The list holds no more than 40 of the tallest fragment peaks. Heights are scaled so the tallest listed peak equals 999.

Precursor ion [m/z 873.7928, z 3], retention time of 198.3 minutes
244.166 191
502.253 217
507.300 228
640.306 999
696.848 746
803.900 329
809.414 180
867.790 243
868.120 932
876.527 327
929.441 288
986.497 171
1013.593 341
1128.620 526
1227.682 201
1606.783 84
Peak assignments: [(640.31, "b11++"), (868.12, "p-NH3+++"), (696.85, "b12++"), (1128.62, "y9+"), (1013.59, "y8+"), (803.90, "b14++"), (876.53, "y7+"), (929.44, "b16++"), (867.79, "p-H2O+++"), (507.30, "y8++"), (502.25, "b9++"), (1227.68, "y10+"), (809.41, "b7+"), (1606.78, "b14+")]
Peptide candidates:
  [-17.0265]-QREIVAEHGFELVDHNLVLYVR	highly likely, 90%
Modified residues: cyclisation to pyroglutamate on the N-terminus
Formula: C119H183N33O34
Calculated mass: 2618.3605 Da
Error: -1.5 ppm
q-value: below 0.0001
Source protein: Ferric uptake regulation protein (fur, Q52083)
Taxon: Pseudomonas putida
Precursor neutral mass: 2618.357 Da

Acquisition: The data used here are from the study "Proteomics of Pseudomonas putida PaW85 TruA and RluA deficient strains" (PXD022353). The sample was obtained from Pseudomonas putida KT2440. Sample details: strain: PaW85 (KT2440 isogenic); material: whole cells; genotype: wild type; medium: M9 glucose + casamino acids; time: mid-log phase. Protein digestion was performed with trypsin. Instrument of acquisition: LTQ Orbitrap XL.